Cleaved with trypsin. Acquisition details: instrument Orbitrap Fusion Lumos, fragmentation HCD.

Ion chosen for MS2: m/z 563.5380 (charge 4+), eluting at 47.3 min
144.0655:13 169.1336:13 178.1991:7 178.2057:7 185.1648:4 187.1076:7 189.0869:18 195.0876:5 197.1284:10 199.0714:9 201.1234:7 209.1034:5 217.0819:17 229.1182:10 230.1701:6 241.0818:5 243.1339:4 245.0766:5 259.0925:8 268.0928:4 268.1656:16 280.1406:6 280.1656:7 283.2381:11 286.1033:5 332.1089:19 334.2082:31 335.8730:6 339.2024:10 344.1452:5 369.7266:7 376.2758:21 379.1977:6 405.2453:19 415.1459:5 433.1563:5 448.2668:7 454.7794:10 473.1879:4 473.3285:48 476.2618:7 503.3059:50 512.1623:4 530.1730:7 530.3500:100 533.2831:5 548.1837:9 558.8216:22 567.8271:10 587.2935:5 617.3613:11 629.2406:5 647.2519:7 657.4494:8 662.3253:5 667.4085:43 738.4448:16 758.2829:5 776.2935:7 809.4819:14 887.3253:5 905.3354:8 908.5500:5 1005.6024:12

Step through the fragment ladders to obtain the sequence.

The neutral mass of the precursor (m/z 563.5380, 4+) is 2250.123 Da.

y series (read from the C-terminus; start 19.018, water plus a proton):
y1 376.2758: +357.2580 = K(+229.16)
y2 473.3285: +97.0527 = P
y3 530.3500: +57.0215 = G
y4 667.4085: +137.0585 = H
y5 738.4448: +71.0363 = A
y6 809.4819: +71.0371 = A
y7 908.5500: +99.0681 = V
y8 1005.6024: +97.0524 = P
MH+ exceeds the last y ion by 1245.53, corresponding to residues not identified by this step

b series, reading in from the N-terminus, initial value a proton (1.007):
b2 217.0819: +216.0746 = maybe D + T, or E + S; order not shown
b4 433.1563: +216.0744 = maybe D + T, or E + S; order not shown
b5 548.1837: +115.0274 = D
b6 647.2519: +99.0682 = V
b7 776.2935: +129.0416 = E
b8 905.3354: +129.0419 = E

Given the precursor mass, the b ion at 905.3354 and the y ion at 1005.6024 break bonds that are 341.20 apart: residues not identified by this step

So far the sequence reads <gap 216.0746><gap 216.0744>DVEE<gap 341.20>PVAAHGPK[TMT6plex], with masses in place of the unread parts.

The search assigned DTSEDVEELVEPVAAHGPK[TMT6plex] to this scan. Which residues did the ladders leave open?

216.0746 Da is DT, whose residues add up to 216.075.
216.0744 Da is SE, whose residues add up to 216.075.
341.20 Da is LVE, whose residues add up to 341.195.
The whole peptide comes to 2250.122 Da, against 2250.123 measured.

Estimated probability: 99%
Identified fragments: 376.2758 [y1] | 473.3285 [y2] | 530.3500 [y3] | 667.4085 [y4] | 334.2082 [y4++] | 738.4448 [y5] | 369.7266 [y5++] | 809.4819 [y6] | 405.2453 [y6++] | 908.5500 [y7] | 454.7794 [y7++] | 1005.6024 [y8] | 503.3059 [y8++] | 335.8730 [y8+++] | 567.8271 [y9++] | 617.3613 [y10++] | 217.0819 [b2] | 433.1563 [b4] | 548.1837 [b5] | 647.2519 [b6] | 776.2935 [b7] | 905.3354 [b8] | 558.8216 [y9-H2O++] | 199.0714 [b2-H2O] | 286.1033 [b3-H2O] | 415.1459 [b4-H2O] | 530.1730 [b5-H2O] | 629.2406 [b6-H2O] | 758.2829 [b7-H2O] | 887.3253 [b8-H2O] | 189.0869 [a2] | 169.1336 [internal-PV-CO] | 195.0876 [internal-HG] | 197.1284 [internal-PV] | 201.1234 [internal-VE-CO] | 209.1034 [internal-AH] | 229.1182 [internal-VE] | 241.0818 [internal-EE-H2O] | 243.1339 [internal-EL] | 245.0766 [internal-ED] | 259.0925 [internal-EE] | 268.1656 [internal-PVA] | 280.1406 [internal-AAH] | 332.1089 [internal-SED] | 339.2024 [internal-PVAA] | 344.1452 [internal-EDV] | 473.1879 [internal-EDVE] | 476.2618 [internal-PVAAH] | 533.2831 [internal-PVAAHG] | 230.1701 [whole tag]